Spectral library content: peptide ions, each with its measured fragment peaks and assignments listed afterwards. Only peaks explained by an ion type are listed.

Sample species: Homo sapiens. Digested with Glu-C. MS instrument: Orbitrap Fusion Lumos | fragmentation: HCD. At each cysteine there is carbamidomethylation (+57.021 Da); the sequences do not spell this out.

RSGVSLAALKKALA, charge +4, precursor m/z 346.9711
112.09 4 "R-NH3 immonium"
185.13 8 "y2-H2O"
203.14 4 "y2"
226.13 5 "b2-H2O"
227.11 3 "b2-NH3"
244.14 11 "b2"
256.17 4 "y3-H2O"
272.16 7 "internal-SLA"
273.17 40 "a3"
283.15 3 "b3-H2O"
301.16 100 "b3"
313.22 3 "internal-ALK"
322.23 4 "y6 2+"
328.23 4 "internal-KKA"
357.75 9 "y7 2+"
372.24 23 "a4"
393.27 15 "y8 2+"
400.23 15 "b4"
402.27 12 "y4"
441.32 13 "internal-ALKK"
449.81 3 "y9 2+"
469.25 3 "b5-H2O"
487.26 5 "b5"
493.32 3 "y10 2+"
530.37 10 "y5"
643.45 7 "y6"
714.49 6 "y7"
785.52 7 "y8"
Certainty: high

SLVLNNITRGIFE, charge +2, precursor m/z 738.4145
102.06 13 "E immonium"
120.08 91 "F immonium"
130.05 9 "y1-H2O"
148.06 36 "y1"
173.13 65 "a2"
185.17 14 "internal-LV-CO"
200.14 6 "internal-LN-CO"
201.12 100 "b2"
213.16 12 "internal-LV"
228.13 10 "internal-LN"
295.13 69 "y2"
300.19 58 "b3"
327.20 9 "internal-VLN"
342.18 7 "internal-LNN"
534.81 8 "b10 2+"
621.34 12 "y5"
624.33 7 "b6-NH3"
722.38 41 "y6"
835.47 27 "y7"
949.51 43 "y8"
1011.59 10 "b9"
1046.53 11 "y9-NH3"
1051.59 8 "b10-NH3"
1063.55 92 "y9"
1068.62 32 "b10"
1153.70 36 "a11"
1159.61 11 "y10-NH3"
1164.67 7 "b11-NH3"
1176.64 66 "y10"
1181.70 51 "b11"
1275.71 18 "y11"
Certainty: high

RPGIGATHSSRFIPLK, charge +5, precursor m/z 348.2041
110.07 25 "H immonium"
112.09 8 "R-NH3 immonium"
120.08 8 "F immonium"
129.10 52 "y1-H2O"
130.09 27 "y1-NH3"
147.11 20 "y1"
254.16 45 "b2"
260.20 5 "y2"
283.19 9 "a3"
293.17 9 "b3-H2O"
311.18 100 "b3"
357.25 14 "y3"
395.90 6 "y10 3+"
542.82 9 "y9 2+"
593.34 6 "y10 2+"
947.57 8 "y8"
Certainty: high

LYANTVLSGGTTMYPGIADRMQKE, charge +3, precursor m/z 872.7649
136.08 35 "Y immonium"
186.09 3 "internal-AN"
216.10 6 "internal-NT"
249.16 43 "a2"
269.12 6 "internal-ANT-H2O"
276.16 6 "y2"
277.16 27 "b2"
287.14 8 "internal-ANT"
297.16 4 "internal-NTV-H2O"
315.17 5 "internal-NTV"
348.19 6 "b3"
349.15 4 "internal-YAN"
386.20 4 "y3-H2O"
462.24 3 "b4"
545.27 4 "b5-H2O"
563.28 4 "b5"
572.79 15 "y10 2+"
644.34 7 "b6-H2O"
645.33 6 "b6-NH3"
654.33 7 "y11 2+"
662.35 4 "b6"
691.36 9 "y5"
758.41 4 "b7-NH3"
770.37 3 "y13 2+"
806.38 4 "y6"
849.40 4 "y15 2+"
877.42 14 "y7"
878.42 16 "y7 isotope"
921.43 19 "y17 2+"
968.97 3 "y18-H2O 2+"
977.97 27 "y18 2+"
990.50 3 "y8"
1027.51 10 "y19 2+"
1047.53 9 "y9"
1078.03 5 "y20 2+"
1078.53 8 "y20 2+ isotope"
1127.55 7 "y10-NH3"
1135.05 5 "y21 2+"
1144.58 100 "y10"
1160.59 4 "b12-H2O"
1161.58 5 "b12-NH3"
1162.07 4 "b22-H2O 2+"
1170.57 11 "y22 2+"
1307.64 25 "y11"
1438.68 9 "y12"
1539.73 5 "y13"
1754.82 3 "y16"
1841.85 3 "y17"
Certainty: high